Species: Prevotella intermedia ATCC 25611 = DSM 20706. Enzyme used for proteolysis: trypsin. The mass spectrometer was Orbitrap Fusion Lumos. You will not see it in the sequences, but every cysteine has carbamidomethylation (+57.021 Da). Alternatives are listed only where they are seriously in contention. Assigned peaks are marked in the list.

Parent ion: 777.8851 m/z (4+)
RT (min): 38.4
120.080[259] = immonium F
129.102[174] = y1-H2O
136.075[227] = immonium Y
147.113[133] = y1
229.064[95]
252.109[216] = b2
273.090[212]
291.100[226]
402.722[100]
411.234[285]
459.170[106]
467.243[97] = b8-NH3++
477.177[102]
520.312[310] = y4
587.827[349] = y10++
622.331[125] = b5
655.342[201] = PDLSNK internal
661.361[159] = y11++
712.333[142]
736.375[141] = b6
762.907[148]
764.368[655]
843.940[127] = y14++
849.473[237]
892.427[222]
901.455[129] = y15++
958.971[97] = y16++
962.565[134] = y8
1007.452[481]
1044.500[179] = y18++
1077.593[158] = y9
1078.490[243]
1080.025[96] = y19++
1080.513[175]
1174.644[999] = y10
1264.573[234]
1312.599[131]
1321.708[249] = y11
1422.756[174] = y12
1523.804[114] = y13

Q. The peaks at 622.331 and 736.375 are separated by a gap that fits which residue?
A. The gap is 114.044, which matches asparagine (N), residue mass 114.043.

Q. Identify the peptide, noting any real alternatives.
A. NHKLENITAGNN[Deamidated]DYTTFPDLSNKPYLK
Est. probability: 90%
Other candidates: NHKLENITAGN[Deamidated]NDYTTFPDLSNKPYLK (prob. 5%)

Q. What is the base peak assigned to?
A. m/z 1174.644: y10, the last 10 residues (PDLSNKPYLK), charge 1+.

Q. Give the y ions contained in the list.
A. y1, y4, y8, y9, y10, y11, y12, y13, y14, y15, y16, y18 and y19.

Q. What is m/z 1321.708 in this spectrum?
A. The ion y11 gives the peak at m/z 1321.708; it corresponds to the last 11 residues (FPDLSNKPYLK), charge 1+.